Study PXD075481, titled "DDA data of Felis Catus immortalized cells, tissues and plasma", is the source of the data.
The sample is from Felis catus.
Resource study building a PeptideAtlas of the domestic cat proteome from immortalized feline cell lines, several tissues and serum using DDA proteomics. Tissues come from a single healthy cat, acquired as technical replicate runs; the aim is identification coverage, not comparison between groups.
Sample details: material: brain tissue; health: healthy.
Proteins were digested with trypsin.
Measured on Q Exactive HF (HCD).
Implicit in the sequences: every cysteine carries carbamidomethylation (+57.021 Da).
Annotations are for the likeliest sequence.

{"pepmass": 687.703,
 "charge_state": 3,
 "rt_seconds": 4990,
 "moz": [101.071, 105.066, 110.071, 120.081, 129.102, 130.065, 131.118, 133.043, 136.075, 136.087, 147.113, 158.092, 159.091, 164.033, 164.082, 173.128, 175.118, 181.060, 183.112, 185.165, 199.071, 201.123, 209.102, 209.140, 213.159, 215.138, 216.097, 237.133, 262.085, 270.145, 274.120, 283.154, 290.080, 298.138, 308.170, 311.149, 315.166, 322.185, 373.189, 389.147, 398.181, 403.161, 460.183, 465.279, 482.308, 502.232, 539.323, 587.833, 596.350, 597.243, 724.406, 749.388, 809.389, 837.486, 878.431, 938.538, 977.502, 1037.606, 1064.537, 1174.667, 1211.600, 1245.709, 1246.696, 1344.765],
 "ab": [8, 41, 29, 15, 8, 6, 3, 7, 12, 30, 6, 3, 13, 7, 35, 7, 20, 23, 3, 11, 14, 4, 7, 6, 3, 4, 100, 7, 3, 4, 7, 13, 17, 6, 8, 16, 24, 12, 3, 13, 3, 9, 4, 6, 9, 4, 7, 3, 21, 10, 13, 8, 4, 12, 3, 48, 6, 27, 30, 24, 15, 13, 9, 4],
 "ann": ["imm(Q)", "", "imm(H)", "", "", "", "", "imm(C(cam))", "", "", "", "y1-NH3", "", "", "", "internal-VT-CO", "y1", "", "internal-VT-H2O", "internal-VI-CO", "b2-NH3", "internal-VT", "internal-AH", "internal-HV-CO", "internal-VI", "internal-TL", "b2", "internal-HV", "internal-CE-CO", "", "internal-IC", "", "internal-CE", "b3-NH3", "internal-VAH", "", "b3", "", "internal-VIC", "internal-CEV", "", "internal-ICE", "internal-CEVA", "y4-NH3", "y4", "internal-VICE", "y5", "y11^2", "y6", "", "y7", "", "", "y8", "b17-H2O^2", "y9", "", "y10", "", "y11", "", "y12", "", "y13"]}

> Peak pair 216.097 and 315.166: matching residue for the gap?
Observed difference: 99.069. Matching residue: valine (V). Residue mass: 99.068.

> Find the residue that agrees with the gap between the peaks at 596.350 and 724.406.
Delta = 128.056; match: glutamine (Q) (residue mass 128.059).

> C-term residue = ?
R, that is, arginine.

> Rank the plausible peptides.
SQVICEVAHVTLQGGPPLR, probability 99%

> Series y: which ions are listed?
y1, y4, y5, y6, y7, y8, y9, y10, y11, y12 and y13.

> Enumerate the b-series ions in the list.
b2 and b3.

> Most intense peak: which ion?
The ion observed at m/z 216.097 is b2. It represents the first 2 residues (SQ), charge 1+.